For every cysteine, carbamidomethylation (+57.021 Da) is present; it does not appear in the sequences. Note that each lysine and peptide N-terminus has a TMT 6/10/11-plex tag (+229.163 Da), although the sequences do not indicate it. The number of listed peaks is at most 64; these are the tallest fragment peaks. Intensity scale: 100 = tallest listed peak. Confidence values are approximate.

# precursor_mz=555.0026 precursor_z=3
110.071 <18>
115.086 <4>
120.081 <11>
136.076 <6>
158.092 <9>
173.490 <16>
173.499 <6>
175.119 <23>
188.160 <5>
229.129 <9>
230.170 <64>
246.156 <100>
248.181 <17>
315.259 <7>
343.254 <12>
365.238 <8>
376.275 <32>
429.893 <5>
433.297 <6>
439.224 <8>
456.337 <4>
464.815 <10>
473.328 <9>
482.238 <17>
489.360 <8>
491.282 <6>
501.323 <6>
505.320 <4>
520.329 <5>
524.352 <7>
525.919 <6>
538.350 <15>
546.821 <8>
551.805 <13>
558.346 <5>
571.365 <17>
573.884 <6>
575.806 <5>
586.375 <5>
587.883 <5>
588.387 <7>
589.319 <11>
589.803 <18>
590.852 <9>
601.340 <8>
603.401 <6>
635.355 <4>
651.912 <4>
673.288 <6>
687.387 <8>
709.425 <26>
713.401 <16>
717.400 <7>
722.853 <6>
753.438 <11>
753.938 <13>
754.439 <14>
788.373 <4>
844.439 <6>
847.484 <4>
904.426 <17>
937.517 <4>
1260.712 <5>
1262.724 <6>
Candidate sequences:
  LLDKFVQDAR (very high)
Precursor error: -0.6 ppm
Matched intensity: 45%
Backbone bonds with an ion: 9 of 9
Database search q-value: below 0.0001
Residues the ladder does not order: none
Identified fragments: {"y(1)": 175.12, "y(2)": 246.16, "y(7)^2": 546.82, "b(1)": 343.25, "b(2)": 456.34, "b(3)": 571.37, "b(4)^2": 464.82, "b(5)^2": 538.35, "b(6)^2": 587.88, "b(7)^2": 651.91, "b(8)^2": 709.43, "y(1)-NH3": 158.09, "y(2)-NH3": 229.13, "a(1)": 315.26, "int. LDK": 586.38, "immonium F": 120.08, "whole tag": 230.17, "b(6)^2 isotope": 588.39}

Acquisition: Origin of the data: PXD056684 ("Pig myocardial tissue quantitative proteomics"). organism=Sus scrofa domesticus. Experimental condition: strain: Large White; material: myocardial tissue. Cleavage enzyme: trypsin. The measurements used Orbitrap Fusion as the mass spectrometer and HCD for fragmentation.